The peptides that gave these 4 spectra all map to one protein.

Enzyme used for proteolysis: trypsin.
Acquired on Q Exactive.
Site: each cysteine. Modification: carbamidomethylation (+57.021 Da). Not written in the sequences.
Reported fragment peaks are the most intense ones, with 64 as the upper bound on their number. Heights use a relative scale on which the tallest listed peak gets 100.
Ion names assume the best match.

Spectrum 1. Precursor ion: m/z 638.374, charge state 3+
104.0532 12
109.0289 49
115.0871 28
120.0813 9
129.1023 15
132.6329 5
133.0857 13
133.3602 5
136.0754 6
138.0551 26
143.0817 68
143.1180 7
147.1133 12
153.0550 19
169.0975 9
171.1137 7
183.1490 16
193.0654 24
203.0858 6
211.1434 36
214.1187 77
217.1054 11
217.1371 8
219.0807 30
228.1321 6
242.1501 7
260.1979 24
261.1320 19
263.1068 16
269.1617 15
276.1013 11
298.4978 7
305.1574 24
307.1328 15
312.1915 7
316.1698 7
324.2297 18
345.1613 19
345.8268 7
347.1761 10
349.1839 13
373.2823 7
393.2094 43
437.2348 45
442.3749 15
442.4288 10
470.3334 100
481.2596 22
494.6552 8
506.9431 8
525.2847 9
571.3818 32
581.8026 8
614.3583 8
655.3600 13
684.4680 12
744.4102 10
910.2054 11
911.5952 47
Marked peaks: imm. M at 104.0532 | a2+ at 115.0871 | y1-H2O+ at 129.1023 | b2+ at 143.0817 | y1+ at 147.1133 | b3+ at 214.1187 | internal GIA at 242.1501 | y2+ at 260.1979 | internal AM[Oxidation]G at 276.1013 | internal ITP at 312.1915 | internal AMI at 316.1698 | internal PLI at 324.2297 | b4+ at 345.1613 | y3+ at 373.2823 | y4+ at 470.3334 | y5+ at 571.3818 | y6+ at 684.4680 | y9+ at 911.5952
Proposed sequence: AAAMIGIAM[Oxidation]GVGGLITPLIK, 0.98

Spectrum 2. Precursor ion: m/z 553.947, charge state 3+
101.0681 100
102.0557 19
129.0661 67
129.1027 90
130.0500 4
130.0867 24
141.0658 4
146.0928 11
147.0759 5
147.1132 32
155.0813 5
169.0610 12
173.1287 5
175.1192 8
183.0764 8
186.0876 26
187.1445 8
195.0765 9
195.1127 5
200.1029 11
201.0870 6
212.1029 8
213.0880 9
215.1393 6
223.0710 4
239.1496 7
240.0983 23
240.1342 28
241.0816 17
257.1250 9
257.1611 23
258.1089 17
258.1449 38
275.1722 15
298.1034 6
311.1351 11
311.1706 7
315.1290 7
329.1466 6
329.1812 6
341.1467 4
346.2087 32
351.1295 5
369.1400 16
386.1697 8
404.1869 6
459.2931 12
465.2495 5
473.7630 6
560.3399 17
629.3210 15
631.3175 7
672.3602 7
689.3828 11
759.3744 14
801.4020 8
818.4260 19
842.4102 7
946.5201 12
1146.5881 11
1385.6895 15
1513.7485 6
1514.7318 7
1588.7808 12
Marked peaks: imm. E at 102.0557 | b2+ at 129.0661 | y1-H2O+ at 129.1027 | y1-NH3+ at 130.0867 | y1+ at 147.1132 | internal AE-H2O at 183.0764 | internal GQ at 186.0876 | internal TL-CO at 187.1445 | internal QA at 200.1029 | internal AE at 201.0870 | internal TL at 215.1393 | b3-NH3+ at 240.0983 | b3+ at 257.1250 | y2-H2O+ at 257.1611 | internal QE at 258.1089 | y2-NH3+ at 258.1449 | y2+ at 275.1722 | internal EQA-H2O at 311.1351 | internal GQE at 315.1290 | internal EQA at 329.1466 | y3-NH3+ at 329.1812 | y3+ at 346.2087 | b4-NH3+ at 369.1400 | b4+ at 386.1697 | y4+ at 459.2931 | y8-NH3++ at 465.2495 | y8++ at 473.7630 | y5+ at 560.3399 | y11-NH3++ at 629.3210 | y6-NH3+ at 672.3602 | y6+ at 689.3828 | y7-NH3+ at 801.4020 | y7+ at 818.4260 | y8+ at 946.5201 | y12-H2O+ at 1385.6895 | y13-H2O+ at 1513.7485 | y13-NH3+ at 1514.7318 | y14+ at 1588.7808
Proposed sequence: AGQEQAEKEETLAQK, 0.99

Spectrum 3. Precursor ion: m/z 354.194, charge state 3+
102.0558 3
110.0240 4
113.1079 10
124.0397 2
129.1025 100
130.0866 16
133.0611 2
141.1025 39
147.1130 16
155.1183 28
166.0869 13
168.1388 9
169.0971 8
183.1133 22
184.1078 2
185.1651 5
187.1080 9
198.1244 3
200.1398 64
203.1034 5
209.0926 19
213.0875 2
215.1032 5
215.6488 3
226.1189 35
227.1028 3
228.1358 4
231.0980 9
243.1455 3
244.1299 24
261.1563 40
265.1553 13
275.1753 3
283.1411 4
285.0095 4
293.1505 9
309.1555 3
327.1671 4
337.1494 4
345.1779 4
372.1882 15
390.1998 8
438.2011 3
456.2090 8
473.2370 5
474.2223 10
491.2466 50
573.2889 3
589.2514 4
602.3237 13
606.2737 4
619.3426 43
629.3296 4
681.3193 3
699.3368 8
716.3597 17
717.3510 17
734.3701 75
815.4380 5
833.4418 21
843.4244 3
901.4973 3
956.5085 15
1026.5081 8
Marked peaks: imm. E at 102.0558 | y1-H2O+ at 129.1025 | y1-NH3+ at 130.0866 | y1+ at 147.1130 | internal VD-CO at 187.1080 | a2+ at 200.1398 | internal TE-CO at 203.1034 | internal TE-H2O at 213.0875 | internal VD at 215.1032 | b2+ at 228.1358 | internal TE at 231.0980 | y2-H2O+ at 243.1455 | y2-NH3+ at 244.1299 | y2+ at 261.1563 | internal DKT-H2O at 327.1671 | internal DKT at 345.1779 | y3-H2O+ at 372.1882 | y3+ at 390.1998 | y4-H2O+ at 473.2370 | y4-NH3+ at 474.2223 | y4+ at 491.2466 | y5+ at 619.3426 | y6-H2O+ at 716.3597 | y6+ at 734.3701 | y7+ at 833.4418
Proposed sequence: NIVDKTENK, 0.99

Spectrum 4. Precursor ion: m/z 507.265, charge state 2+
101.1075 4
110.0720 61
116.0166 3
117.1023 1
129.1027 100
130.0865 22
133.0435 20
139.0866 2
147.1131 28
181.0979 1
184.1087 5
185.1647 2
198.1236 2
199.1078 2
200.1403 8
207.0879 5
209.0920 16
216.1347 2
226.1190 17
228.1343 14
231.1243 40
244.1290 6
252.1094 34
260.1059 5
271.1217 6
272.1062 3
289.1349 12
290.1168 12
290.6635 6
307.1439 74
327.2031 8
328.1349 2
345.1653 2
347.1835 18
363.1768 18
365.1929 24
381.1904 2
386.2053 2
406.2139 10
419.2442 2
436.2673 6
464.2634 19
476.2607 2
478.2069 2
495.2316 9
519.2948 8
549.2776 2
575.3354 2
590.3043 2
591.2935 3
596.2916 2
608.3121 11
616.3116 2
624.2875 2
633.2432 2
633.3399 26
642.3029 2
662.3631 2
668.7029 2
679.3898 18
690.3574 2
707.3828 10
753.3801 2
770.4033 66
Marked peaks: imm. K at 101.1075 | imm. H at 110.0720 | y1-H2O+ at 129.1027 | y1-NH3+ at 130.0865 | imm. C(cam) at 133.0435 | y1+ at 147.1131 | internal NL-CO at 200.1403 | a2+ at 216.1347 | b2-H2O+ at 226.1190 | internal NL at 228.1343 | b2+ at 244.1290 | internal HN at 252.1094 | internal VC at 260.1059 | y2-H2O+ at 289.1349 | y2-NH3+ at 290.1168 | y2+ at 307.1439 | internal NLV at 327.2031 | b3-H2O+ at 363.1768 | internal HNL at 365.1929 | b3+ at 381.1904 | y3+ at 406.2139 | internal HNLV at 464.2634 | b4-NH3+ at 478.2069 | b4+ at 495.2316 | y4+ at 519.2948 | b5-H2O+ at 590.3043 | b5-NH3+ at 591.2935 | b5+ at 608.3121 | y5-NH3+ at 616.3116 | y5+ at 633.3399 | a6+ at 679.3898 | b6-NH3+ at 690.3574 | b6+ at 707.3828 | y6-NH3+ at 753.3801 | y6+ at 770.4033
Proposed sequence: DKHNLVCK, 0.99

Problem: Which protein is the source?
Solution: Sodium/glutamate symporter (HMPREF9195_01427, A0AA87NRC1, Treponema medium).

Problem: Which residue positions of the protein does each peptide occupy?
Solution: DKHNLVCK (186-193), AGQEQAEKEETLAQK (200-214), AAAMIGIAMGVGGLITPLIK (225-244), NIVDKTENK (265-273).

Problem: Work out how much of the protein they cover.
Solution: The sequence coverage is 52 of 403 residues, equal to 13%.